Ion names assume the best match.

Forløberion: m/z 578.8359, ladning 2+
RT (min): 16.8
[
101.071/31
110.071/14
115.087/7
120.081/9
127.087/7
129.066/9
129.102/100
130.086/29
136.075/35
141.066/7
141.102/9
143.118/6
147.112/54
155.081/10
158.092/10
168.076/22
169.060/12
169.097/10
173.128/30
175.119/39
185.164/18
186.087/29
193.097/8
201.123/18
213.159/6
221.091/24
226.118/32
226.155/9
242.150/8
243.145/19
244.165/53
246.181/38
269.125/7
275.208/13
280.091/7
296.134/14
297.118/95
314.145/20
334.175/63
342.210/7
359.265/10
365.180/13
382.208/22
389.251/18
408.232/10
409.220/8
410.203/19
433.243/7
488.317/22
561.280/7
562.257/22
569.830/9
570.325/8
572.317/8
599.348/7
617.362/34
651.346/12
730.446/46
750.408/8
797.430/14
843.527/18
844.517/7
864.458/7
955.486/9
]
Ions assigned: y1 +K 147.112 | y2 +K 275.208 | y3 +N 389.251 | y4 +V 488.317 | y5 +E 617.362 | y6 +L 730.446 | y7 +I 843.527 | b2 +QG 186.087 | b3 +Q 314.145 | y1-H2O 129.102 | y1-NH3 130.086 | y5-H2O 599.348 | b2-H2O 168.076 | b2-NH3 169.060 | b3-H2O 296.134 | b3-NH3 297.118 | b4-H2O 409.220 | b4-NH3 410.203 | b6-H2O 651.346 | b7-H2O 750.408 | b8-H2O 864.458 | a1 101.071 | a2 158.092 | prec-H2O++ 569.830 | prec-NH3++ 570.325 | int QI 242.150 | int NK 243.145 | int VNK 342.210
Shortlist:
1) QGQILEVNKK	99%
Mods: none
Molecular formula: C50H89N15O16
Calculated mass: 1155.6612 Da
Error: -3.4 ppm
Share of listed intensity explained: 53%
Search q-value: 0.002
Measured neutral mass: 1155.657 Da

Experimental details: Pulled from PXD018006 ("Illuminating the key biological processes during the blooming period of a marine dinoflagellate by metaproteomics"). organism=Prorocentrum donghaiense. Sample details: material: cells (field phytoplankton); setting: coastal sea, dinoflagellate bloom area; extract: tryptic peptides, high-pH reversed-phase fraction. The proteins were cleaved with trypsin. The measurements used Q Exactive HF as the mass spectrometer and HCD for fragmentation.